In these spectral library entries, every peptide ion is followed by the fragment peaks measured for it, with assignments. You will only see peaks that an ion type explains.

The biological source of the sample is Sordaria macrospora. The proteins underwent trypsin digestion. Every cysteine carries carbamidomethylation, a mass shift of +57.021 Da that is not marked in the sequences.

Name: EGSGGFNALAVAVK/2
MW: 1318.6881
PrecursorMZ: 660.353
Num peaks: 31
102.054 15 a1
120.081 49 imm. F
129.102 22 y1-18
130.086 17 y1-17
145.060 5 int. GS
147.113 40 y1
157.132 6 int. AL-28
169.061 14 b2-18
185.128 4 int. AL
187.071 17 b2
242.150 23 int. AVA
246.181 26 y2
256.091 17 b3-18
262.119 6 int. FN
274.102 4 b3
299.172 8 int. NAL
313.115 25 b4-18
317.218 67 y3
355.232 7 int. ALAV
370.136 50 b5-18
370.209 9 int. NALA
416.285 32 y4
487.324 56 y5
517.202 7 b6-18
600.406 52 y6
671.445 52 y7
702.284 47 b8-18
768.457 8 y8-17
785.489 100 y8
932.554 38 y9
1046.602 34 y11
Certainty: confident

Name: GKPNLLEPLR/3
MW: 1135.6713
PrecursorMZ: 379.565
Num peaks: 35
84.043 8 imm. E-18
84.081 9 imm. K-17
86.097 100 imm. L/I
102.055 16 imm. E
158.092 3 y1-17
175.119 35 y1
183.149 4 int. PL-28
184.107 1 int. PN-28
186.123 7 b2
193.132 8 y3(2+)
211.143 3 int. PL
212.102 17 int. PN
215.138 3 int. LE-28
228.134 1 int. NL
243.132 2 int. LE
271.177 3 y2-17
288.203 8 y2
325.187 25 int. PNL
367.243 3 y3-18
368.228 9 y3-17
369.226 5 a4
385.255 85 y3
397.219 6 b4
438.268 4 int. PNLL
482.312 5 a5
492.293 1 b5-18
493.277 17 b5-17
496.287 19 y4-18
510.303 32 b5
514.298 47 y4
606.361 2 b6-17
609.375 1 y5-18
623.386 2 b6
627.379 9 y5
854.503 1 y7
Certainty: confident

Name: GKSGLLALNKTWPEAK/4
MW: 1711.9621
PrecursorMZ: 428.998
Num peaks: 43
129.102 62 y1-18
130.086 13 y1-17
147.112 18 y1
159.091 16 imm. W
186.124 17 b2
199.108 4 int. PE-28
200.140 9 y2-18
201.123 8 y2-17
209.092 7 int. PE-18
218.149 50 y2
227.101 10 int. PE
228.134 7 int. LN
243.144 15 int. NK
255.146 3 b3-18
258.145 11 int. SGL
288.134 4 int. TW
298.139 11 int. PEA
329.185 11 y3-18
330.179 5 b4
347.192 3 y3
356.228 3 int. LNK
371.229 4 int. SGLL
386.238 5 int. KSGL
415.268 40 a5
425.251 14 b5-18
426.235 10 b5-17
443.261 42 b5
444.244 100 y4
457.277 3 int. LNKT
478.750 5 y8-17(2+)
528.350 30 a6
530.270 4 int. NKTW
538.332 4 b6-18
556.345 19 b6
612.313 4 y5-18
627.380 9 b7
630.324 40 y5
713.359 3 y6-18
731.372 49 y6
859.470 26 y7
973.502 55 y8
1086.593 16 y9
1157.625 47 y10
Certainty: confident